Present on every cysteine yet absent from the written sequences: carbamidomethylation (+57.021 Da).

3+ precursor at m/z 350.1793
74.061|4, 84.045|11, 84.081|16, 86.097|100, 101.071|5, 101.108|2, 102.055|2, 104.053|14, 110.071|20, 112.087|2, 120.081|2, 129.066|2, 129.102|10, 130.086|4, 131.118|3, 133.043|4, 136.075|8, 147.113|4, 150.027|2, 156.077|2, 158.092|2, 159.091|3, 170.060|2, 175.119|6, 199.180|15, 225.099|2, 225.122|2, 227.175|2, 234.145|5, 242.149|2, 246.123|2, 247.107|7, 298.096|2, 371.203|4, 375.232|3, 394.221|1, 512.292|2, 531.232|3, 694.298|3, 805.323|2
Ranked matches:
* LIQYCHSK, probability 99%
PTMs: only the fixed ones
Formula: C46H73N13O13S
Error: -1.0 ppm
Share of listed intensity explained: 79%
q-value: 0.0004
Neutral mass: 1047.516 Da
Order not shown by the fragments: none
What each peak is:
y1^2 74.061
Q-NH3 immonium 84.045
K-NH3 immonium 84.081
L/I immonium 86.097
Q immonium 101.071
K immonium 101.108
H immonium 110.071
y1-H2O 129.102
y1-NH3 130.086
C(cam) immonium 133.043
Y immonium 136.075
y1 147.113
a2 199.180
HS internal 225.099
b2 227.175
y2 234.145
IQ internal 242.149
CH internal 298.096
y3 371.203
y4 531.232
y5 694.298
y6-NH3 805.323

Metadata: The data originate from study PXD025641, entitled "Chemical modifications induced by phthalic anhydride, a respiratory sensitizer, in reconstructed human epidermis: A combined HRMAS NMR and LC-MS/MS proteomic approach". Organism: Homo sapiens. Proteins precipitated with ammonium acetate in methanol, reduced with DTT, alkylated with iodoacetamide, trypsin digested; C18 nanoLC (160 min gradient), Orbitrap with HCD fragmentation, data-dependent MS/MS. Experimental condition: material: reconstructed human epidermis; treatment: phthalic anhydride (13C). Proteins were subjected to digestion with trypsin. Mass spectrometer used: Q Exactive HF.